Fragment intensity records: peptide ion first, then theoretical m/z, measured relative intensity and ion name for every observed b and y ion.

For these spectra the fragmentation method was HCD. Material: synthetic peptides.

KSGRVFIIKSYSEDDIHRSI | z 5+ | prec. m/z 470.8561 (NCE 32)
110.071 21 Imm-H
132.102 23 y1
137.081 4 b3++
216.134 4 b2
219.134 8 y2
256.651 87 y4++
313.193 77 y5++
338.200 4 b6++
370.706 9 y6++
375.235 45 y3
394.742 11 b7++
428.220 11 y7++
451.285 8 b8++
483.904 4 y12+++
492.741 9 y8++
512.294 100 y4
515.332 6 b9++
536.257 53 y9++
537.623 2 b14+++
559.293 2 y14+++
575.965 8 b15+++
617.789 17 y10++
625.378 11 y5
640.380 4 b11++
641.339 11 y16+++
675.394 8 b6
725.352 19 y12++
740.405 13 y6
741.390 4 y19+++
781.894 4 y13++
788.478 9 b7
855.432 15 y7
863.444 2 b15++
901.562 11 b8
984.474 4 y8
1071.506 9 y9

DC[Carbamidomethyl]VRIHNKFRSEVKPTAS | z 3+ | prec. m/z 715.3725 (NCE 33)
106.050 2 y1
177.087 4 y2
276.065 2 b2
375.187 32 y4
503.282 2 y5
512.261 4 b8++
531.234 2 b4
663.846 4 b10++
707.362 2 b11++
771.883 21 b12++
781.377 4 b6
821.418 21 b13++
885.465 100 b14++

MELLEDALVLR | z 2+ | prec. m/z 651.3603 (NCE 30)
175.119 6 y1
261.090 97 b2
288.203 8 y2
374.174 55 b3
387.271 9 y3
464.777 2 y8++
487.258 6 b4
500.355 9 y4
521.319 3 y9++
571.393 21 y5
616.301 2 b5
686.420 43 y6
802.365 2 b7
815.462 100 y7
915.449 1 b8
928.546 71 y8
1041.630 59 y9
1170.673 9 y10

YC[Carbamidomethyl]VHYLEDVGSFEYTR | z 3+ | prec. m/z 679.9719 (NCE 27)
175.119 5 y1
276.167 6 y2
324.101 6 b2
358.174 11 y5++
362.150 1 b5++
401.690 3 y6++
418.692 2 b6++
423.170 1 b3
430.201 2 y7++
439.230 29 y3
479.735 2 y8++
483.213 4 b7++
540.726 42 b8++
560.229 8 b4
568.273 42 y4
590.261 2 b9++
618.771 3 b10++
662.287 2 b11++
715.341 36 y5
723.292 10 b5
802.373 32 y6
808.373 3 y13++
836.376 12 b6
857.907 1 y14++
859.394 100 y7
937.923 2 y15++
958.463 6 y8
965.419 9 b7
1073.490 7 y9
1080.446 54 b8
1179.514 9 b9
1202.532 2 y10
1236.535 6 b10
1323.567 2 b11

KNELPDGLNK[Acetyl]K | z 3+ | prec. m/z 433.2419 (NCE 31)
147.113 31 y1
159.113 34 y2++
216.134 3 y3++
243.145 16 b2
317.218 56 y2
358.701 2 y6++
372.188 40 b3
407.227 13 y7++
431.261 100 y3
434.232 8 b8++
485.272 80 b4
544.345 14 y4
716.394 33 y6
754.373 17 b7
813.446 9 y7

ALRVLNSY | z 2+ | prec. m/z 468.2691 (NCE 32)
182.081 78 y1
185.128 5 b2
269.113 44 y2
277.195 1 b5++
334.216 2 b6++
341.230 29 b3
377.732 3 b7++
440.298 21 b4
553.382 59 b5
667.425 100 b6
751.410 13 y6
754.457 37 b7
864.494 2 y7

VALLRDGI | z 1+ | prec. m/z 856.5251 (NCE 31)
171.113 41 b2
284.197 100 b3
397.281 21 b4
460.251 19 y4
553.382 61 b5
668.409 84 b6
725.430 18 b7

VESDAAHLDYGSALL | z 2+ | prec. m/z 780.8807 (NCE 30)
132.102 20 y1
229.118 70 b2
245.186 100 y2
316.150 6 b3
316.223 3 y3
403.255 1 y4
431.177 4 b4
469.714 3 b9++
502.214 3 b5
551.246 7 b10++
573.251 4 b6
579.757 9 b11++
623.273 19 b12++
658.791 9 b13++
710.310 37 b7
823.394 28 b8
938.421 39 b9
988.510 3 y9
1101.485 23 b10
1158.506 21 b11
1245.538 33 b12
1316.575 78 b13
1332.643 7 y13
1429.659 10 b14

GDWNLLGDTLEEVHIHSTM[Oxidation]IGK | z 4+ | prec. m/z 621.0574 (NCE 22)
147.113 5 y1
173.056 13 b2
359.135 7 b3
466.234 2 y12+++
473.178 9 b4
503.929 5 y13+++
520.271 3 y9++
537.612 7 y14+++
569.805 9 y10++
575.954 9 y15+++
586.262 31 b5
594.961 75 y16+++
632.656 100 y17+++
634.327 17 y11++
652.333 23 y6
670.351 27 y18+++
698.848 63 y12++
699.346 70 b6
708.365 22 y19+++
755.390 21 y13++
770.391 18 y20+++
805.914 9 y14++
863.427 10 y15++
891.938 48 y16++
948.480 19 y17++
972.442 3 b9

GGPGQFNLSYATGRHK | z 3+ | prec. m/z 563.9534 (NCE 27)
115.050 3 b2
147.113 7 y1
212.103 7 b3
269.124 10 b4
299.675 3 y5++
335.193 3 y6++
397.183 10 b5
416.725 7 y7++
460.241 7 y8++
497.294 10 y4
516.783 3 y9++
544.251 7 b6
573.804 24 y10++
598.342 17 y5
647.339 97 y11++
669.379 17 y6
711.368 41 y12++
739.879 100 y13++
788.405 31 y14++
832.442 14 y7
919.474 10 y8

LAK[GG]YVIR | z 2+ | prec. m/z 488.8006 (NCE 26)
175.119 25 y1
185.128 29 b2
288.203 22 y2
387.271 24 y3
396.740 75 y5++
427.266 49 b3
432.259 65 y6++
550.335 100 y4
590.330 7 b4
689.398 10 b5
792.473 92 y5
802.482 7 b6
863.510 52 y6

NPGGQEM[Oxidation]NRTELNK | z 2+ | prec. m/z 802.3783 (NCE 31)
147.113 7 y1
212.103 18 b2
261.156 26 y2
269.124 3 b3
326.146 6 b4
374.240 15 y3
454.204 3 b5
503.282 3 y4
583.247 3 b6
604.330 1 y5
615.762 6 b11++
668.320 12 y11++
672.304 15 b12++
696.830 28 y12++
729.326 9 b13++
745.357 100 y13++
760.431 1 y6
874.474 4 y7
1000.427 1 b9
1021.510 4 y8
1150.552 9 y9
1230.517 10 b11
1278.611 1 y10
1335.632 9 y11
1343.601 9 b12
1392.654 6 y12